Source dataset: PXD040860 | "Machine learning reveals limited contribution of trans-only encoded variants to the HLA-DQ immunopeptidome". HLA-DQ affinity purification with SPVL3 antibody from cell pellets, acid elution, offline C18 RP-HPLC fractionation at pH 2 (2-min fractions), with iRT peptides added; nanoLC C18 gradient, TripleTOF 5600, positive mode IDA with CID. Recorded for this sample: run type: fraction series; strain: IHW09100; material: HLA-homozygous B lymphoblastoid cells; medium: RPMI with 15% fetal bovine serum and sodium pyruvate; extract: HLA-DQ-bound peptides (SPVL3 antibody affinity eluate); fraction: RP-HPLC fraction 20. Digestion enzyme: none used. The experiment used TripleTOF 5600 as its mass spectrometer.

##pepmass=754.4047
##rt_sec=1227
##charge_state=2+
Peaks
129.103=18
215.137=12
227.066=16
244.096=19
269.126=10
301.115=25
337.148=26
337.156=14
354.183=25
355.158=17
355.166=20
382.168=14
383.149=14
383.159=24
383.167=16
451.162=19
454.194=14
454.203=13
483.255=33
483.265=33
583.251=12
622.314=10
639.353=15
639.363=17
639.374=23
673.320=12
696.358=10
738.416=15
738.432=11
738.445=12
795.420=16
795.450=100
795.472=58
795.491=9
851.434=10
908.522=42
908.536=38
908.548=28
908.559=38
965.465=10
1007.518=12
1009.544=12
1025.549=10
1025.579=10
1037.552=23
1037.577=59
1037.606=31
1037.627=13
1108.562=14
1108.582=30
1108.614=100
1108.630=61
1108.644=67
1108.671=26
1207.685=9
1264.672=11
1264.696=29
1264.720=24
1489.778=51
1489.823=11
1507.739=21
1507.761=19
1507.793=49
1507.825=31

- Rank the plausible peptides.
  QDGVAELGVRPGGGPV, 0.99

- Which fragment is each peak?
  [(795.45, "y9"), (1108.61, "y12"), (1037.58, "y11"), (1507.79, "precursor"), (908.54, "y10"), (483.26, "y6"), (1264.70, "y14"), (301.12, "b3"), (383.16, "b4-17"), (244.10, "b2"), (227.07, "b2-17"), (639.35, "y7"), (454.19, "b5-17"), (382.17, "b4-18"), (583.25, "b6-17"), (1007.52, "b10-18"), (215.14, "y2"), (738.43, "y8"), (622.31, "y7-17"), (851.43, "b9-18"), (269.13, "int PGGG"), (1025.55, "b10"), (1207.69, "y13")]

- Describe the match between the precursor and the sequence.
  Theory gives m/z 754.3968; the error is then +10.5 ppm.

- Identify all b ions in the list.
  b2, b3 and b10.

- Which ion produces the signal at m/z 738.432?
  The peak at m/z 738.432 is y8: the last 8 residues (VRPGGGPV), charge 1+.

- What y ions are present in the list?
  y2, y6, y7, y8, y9, y10, y11, y12, y13 and y14.